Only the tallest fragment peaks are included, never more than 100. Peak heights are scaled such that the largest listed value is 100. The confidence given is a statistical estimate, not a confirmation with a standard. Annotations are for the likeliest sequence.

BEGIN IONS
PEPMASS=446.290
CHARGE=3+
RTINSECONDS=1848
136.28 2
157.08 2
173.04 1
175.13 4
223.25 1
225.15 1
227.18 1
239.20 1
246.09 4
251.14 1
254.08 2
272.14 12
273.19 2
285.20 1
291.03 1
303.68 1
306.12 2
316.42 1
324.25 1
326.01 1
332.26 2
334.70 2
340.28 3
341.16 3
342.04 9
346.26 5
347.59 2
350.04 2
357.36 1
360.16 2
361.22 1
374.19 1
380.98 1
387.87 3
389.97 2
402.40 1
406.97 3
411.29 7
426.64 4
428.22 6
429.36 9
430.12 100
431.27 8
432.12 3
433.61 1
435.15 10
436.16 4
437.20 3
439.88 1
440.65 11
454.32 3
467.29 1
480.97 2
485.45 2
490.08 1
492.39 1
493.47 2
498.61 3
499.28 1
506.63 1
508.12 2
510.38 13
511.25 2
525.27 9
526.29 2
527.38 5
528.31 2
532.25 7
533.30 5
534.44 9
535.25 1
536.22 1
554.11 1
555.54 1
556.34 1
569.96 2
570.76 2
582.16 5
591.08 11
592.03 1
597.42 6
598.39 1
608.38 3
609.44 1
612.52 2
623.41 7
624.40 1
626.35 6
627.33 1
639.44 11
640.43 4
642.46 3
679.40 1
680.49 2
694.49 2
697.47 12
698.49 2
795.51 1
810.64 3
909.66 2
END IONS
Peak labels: 175.13 y1 +R | 272.14 y2 +P | 428.22 y3 +R | 527.38 y4 +V | 406.97 y7²⁺ +TAL | 534.44 y10²⁺ +ALA | 591.08 y11²⁺ +L | 341.16 b3 +RLA | 454.32 b4 +L | 626.35 b6 +AT | 697.47 b7 +A | 810.64 b8 +L | 909.66 b9 +V | 510.38 y4-NH3 | 623.41 y5-NH3 | 608.38 b6-H2O | 525.27 b5 or y10-H2O²⁺ | 440.65 prec-H2O³⁺ | 511.25 y4-NH3+i | 528.31 y4+i | 609.44 b6-H2O+i | 624.40 y5-NH3+i | 627.33 b6+i | 698.49 b7+i
Best match: RLALATALVRPR
Assignment confidence: secure, 99%
PTMs: none
Formula: C59H109N21O14
Calculated mass: 1335.8463 Da
Bonds covered: 11 of 11
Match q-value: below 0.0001
Source protein: ABC transporter ATP-binding protein (H641_05853, U1EXK7)
Residues: 144-155
Precursor neutral mass: 1335.848 Da
Stretches of unproven order: none

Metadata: The material is from Cutibacterium granulosum DSM 20700. The proteins underwent trypsin digestion. Fragmentation was carried out by CID, with Orbitrap Fusion Lumos as the instrument. MS2 resolution: low (0.5 m/z tolerance).